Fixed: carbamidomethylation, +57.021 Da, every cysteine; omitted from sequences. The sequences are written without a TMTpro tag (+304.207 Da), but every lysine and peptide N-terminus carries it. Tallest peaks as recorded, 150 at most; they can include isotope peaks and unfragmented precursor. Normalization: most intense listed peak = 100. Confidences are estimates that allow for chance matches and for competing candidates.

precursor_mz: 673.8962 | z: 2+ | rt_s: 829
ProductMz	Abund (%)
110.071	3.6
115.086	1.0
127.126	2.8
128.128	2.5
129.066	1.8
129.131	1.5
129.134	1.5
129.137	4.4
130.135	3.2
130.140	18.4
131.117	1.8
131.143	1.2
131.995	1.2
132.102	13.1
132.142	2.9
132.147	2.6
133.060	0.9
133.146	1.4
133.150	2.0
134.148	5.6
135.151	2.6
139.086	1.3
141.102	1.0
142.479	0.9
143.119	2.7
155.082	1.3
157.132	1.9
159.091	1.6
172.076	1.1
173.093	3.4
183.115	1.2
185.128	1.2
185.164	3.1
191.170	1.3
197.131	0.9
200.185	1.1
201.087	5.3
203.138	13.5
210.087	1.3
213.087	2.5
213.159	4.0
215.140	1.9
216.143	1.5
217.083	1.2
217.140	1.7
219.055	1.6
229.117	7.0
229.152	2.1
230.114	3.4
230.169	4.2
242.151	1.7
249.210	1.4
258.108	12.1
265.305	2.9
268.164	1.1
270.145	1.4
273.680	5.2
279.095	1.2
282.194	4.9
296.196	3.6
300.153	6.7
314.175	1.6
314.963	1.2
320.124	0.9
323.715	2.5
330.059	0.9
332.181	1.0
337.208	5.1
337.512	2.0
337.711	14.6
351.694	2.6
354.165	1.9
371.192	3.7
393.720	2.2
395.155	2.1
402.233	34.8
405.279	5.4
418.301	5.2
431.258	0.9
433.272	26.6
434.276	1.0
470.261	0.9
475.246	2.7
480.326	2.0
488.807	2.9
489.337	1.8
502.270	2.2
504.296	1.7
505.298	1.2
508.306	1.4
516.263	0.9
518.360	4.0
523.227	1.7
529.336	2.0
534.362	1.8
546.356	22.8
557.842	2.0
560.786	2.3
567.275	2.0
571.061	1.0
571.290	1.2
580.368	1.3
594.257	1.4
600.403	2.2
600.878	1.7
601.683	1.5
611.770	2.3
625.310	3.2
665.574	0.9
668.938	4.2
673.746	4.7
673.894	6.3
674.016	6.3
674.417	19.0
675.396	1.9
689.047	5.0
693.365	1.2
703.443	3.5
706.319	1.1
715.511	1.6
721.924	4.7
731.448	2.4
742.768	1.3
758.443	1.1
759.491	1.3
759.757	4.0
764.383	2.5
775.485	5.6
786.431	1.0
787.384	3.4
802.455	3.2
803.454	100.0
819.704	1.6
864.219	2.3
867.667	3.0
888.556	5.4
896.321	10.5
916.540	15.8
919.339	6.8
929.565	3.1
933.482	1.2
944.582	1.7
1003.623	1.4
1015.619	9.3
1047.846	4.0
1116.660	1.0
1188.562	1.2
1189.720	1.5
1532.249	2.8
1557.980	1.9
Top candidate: QIQELVEAI (confident, 99%)
PTMs: only the fixed ones; Chemical formula: C54[13C]7H104N12[15N]2O19; Calculated mass: 1345.7778 Da; Precursor error: +0.1 ppm; Matched intensity: 43%; Backbone bonds with an ion: 6 of 8; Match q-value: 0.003; Organism: Homo sapiens; Neutral mass: 1345.778 Da
Assignments:
- b4, 803.45
- b1, 433.27
- b2, 546.36
- reporter, 130.14
- b5, 916.54
- y2, 203.14
- b6, 1015.62
- int VEA, 300.15
- precursor^2, 673.89
- reporter, 134.15
- a1, 405.28
- reporter, 129.14
- a2, 518.36
- int IQE, 371.19
- reporter, 130.14
- reporter, 132.14
- reporter, 127.13
- reporter, 132.15
- reporter, 135.15
- reporter, 128.13
- b2-17, 529.34
- reporter, 133.15
- y3-18, 314.18
- reporter, 129.13
- reporter, 129.13
- reporter, 133.15
- y2-18, 185.13
- reporter, 131.14
- y3, 332.18
- b1+i, 434.28
- b4-17, 786.43
- int QELV, 470.26

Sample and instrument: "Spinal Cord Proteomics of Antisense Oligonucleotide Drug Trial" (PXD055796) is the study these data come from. The origin of the sample is Homo sapiens. Conditions of this sample: run type: fraction series; material: spinal cord tissue; extract: high-pH reversed-phase peptide fraction; fraction: 62. The enzyme used for digestion was trypsin. The fragmentation method was HCD, and the measurements were made on Orbitrap Astral.